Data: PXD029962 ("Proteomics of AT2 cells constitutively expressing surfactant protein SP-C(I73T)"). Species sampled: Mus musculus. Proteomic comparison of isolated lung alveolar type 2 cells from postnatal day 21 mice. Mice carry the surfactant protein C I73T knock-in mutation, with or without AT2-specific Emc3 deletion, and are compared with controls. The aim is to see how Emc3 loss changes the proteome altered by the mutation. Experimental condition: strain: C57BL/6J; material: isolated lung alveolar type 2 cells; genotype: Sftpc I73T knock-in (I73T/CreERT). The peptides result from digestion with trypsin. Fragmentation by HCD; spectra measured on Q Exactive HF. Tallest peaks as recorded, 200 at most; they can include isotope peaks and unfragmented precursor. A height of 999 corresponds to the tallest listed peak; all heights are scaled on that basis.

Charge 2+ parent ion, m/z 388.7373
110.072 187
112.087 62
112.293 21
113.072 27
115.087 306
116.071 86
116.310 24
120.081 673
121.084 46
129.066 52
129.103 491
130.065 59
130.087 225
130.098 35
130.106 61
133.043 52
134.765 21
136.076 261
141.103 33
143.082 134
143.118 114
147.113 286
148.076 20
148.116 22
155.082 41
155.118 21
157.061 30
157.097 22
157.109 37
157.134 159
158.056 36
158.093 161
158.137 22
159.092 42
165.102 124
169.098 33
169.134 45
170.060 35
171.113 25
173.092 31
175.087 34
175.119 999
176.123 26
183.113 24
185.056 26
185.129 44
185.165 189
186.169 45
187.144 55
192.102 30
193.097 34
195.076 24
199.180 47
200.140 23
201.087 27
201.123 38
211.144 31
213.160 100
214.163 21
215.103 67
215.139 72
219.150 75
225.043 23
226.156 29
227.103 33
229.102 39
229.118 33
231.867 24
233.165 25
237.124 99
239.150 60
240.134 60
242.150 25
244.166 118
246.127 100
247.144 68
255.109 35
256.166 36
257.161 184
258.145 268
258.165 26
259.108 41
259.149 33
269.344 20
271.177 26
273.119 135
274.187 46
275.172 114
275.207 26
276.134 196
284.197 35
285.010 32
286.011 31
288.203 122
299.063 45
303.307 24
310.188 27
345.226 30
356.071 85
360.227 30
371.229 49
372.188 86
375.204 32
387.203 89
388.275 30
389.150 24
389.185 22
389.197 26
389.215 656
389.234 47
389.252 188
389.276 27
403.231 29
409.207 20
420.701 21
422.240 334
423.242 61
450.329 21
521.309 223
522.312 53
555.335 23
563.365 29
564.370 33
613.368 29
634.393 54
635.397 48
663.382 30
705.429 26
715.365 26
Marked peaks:
ion	m/z
y1	147.113
y2	275.172
y3	422.240
y4	521.309
y5	634.393
y6	705.429
b2	143.082
b3	256.166
y1-H2O	129.103
y1-NH3	130.087
y2-H2O	257.161
y2-NH3	258.145
a2	115.087
int(AIV)	284.197
int(IVF)	360.227
int(VFQ)	375.204
imm(F)	120.081
imm(F) isotope	121.084
y1 isotope	148.116
y2-H2O isotope	258.165
y2-NH3 isotope	259.149
y3 isotope	423.242
y4 isotope	522.312
Putative peptide: AAIVFQK, probability 98%
Theoretical neutral mass: 775.4592 Da
Intensity explained: 34%